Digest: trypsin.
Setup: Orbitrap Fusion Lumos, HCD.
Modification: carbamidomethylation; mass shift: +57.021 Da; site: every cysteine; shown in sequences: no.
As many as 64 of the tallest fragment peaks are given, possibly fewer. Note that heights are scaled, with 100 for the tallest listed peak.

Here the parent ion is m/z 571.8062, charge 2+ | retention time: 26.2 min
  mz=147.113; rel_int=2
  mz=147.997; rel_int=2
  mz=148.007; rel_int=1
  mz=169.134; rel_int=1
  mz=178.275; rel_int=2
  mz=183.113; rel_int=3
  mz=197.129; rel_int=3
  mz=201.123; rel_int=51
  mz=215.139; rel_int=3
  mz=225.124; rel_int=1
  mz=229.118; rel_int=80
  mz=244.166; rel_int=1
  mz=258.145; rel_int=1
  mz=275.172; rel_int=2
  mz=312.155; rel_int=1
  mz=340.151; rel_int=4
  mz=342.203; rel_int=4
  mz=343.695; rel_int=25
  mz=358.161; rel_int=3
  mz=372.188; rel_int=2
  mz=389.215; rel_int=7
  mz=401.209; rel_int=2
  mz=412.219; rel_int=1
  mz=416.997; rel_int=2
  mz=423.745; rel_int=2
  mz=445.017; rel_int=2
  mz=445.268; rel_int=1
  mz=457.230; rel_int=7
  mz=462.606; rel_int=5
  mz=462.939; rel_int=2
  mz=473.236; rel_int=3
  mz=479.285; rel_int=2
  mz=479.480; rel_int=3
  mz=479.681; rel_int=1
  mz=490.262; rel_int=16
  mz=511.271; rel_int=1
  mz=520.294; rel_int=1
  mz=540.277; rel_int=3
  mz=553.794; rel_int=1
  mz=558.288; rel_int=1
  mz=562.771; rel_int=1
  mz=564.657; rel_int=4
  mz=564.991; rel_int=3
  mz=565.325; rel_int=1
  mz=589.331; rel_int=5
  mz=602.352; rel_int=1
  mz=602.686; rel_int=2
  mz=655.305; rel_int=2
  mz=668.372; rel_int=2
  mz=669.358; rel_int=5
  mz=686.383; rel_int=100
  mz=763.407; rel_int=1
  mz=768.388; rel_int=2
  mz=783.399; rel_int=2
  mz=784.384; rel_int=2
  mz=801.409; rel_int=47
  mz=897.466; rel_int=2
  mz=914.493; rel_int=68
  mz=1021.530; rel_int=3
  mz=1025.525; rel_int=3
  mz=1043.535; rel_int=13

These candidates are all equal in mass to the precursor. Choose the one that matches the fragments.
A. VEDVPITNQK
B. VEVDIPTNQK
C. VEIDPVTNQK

C; VEIDPVTNQK. The b and y ion matches total 8 for A, 7 for B and 14 for C.

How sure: firm
Peak labels: 686.383 y6 | 229.118 b2 | 914.493 y8 | 201.123 a2 | 801.409 y7 | 343.695 y6^2 | 490.262 y4 | 1043.535 y9 | 457.230 b4 | 389.215 y3 | 589.331 y5 | 669.358 y6-NH3 | 342.203 b3 | 340.151 int. EID-H2O | 1025.525 y9-H2O | 540.277 int. PVTNQ | 197.129 int. PV | 473.236 y4-NH3 | 358.161 int. EID | 668.372 y6-H2O | 401.209 y7^2 | 147.113 y1 | 783.399 y7-H2O | 784.384 y7-NH3 | 897.466 y8-NH3 | 275.172 y2 | 372.188 y3-NH3 | 169.134 int. PV-CO | 312.155 int. DPV | 258.145 y2-NH3 | 412.219 int. PVTN